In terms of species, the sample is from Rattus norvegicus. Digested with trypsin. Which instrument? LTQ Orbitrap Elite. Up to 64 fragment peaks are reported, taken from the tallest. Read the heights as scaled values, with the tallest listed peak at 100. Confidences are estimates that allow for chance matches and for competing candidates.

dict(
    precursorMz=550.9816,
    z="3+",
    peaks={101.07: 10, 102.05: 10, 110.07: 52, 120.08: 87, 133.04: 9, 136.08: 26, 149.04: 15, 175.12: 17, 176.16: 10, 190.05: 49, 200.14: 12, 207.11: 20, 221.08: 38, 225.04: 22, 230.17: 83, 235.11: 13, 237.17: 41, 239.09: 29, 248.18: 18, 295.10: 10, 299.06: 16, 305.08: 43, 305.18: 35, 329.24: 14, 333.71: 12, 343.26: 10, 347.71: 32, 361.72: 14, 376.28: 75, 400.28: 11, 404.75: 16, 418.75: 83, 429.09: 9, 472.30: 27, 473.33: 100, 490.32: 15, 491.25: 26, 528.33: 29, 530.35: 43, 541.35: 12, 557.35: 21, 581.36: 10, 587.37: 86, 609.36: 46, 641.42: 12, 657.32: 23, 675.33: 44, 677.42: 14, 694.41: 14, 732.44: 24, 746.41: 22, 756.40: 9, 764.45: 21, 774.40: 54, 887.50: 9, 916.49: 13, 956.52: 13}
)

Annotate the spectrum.
376.28: y1+
473.33: y2+
237.17: y2++
530.35: y3+
677.42: y4+
764.45: y5+
491.25: b2+
675.33: b4+
774.40: b5+
657.32: b4-H2O+
746.41: a5+
120.08: immonium F
133.04: immonium C(cam)
230.17: intact tag

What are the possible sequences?
(+229.16)-C(+57.02)TPSVISFGPK(+229.16)
Confidence: 0.99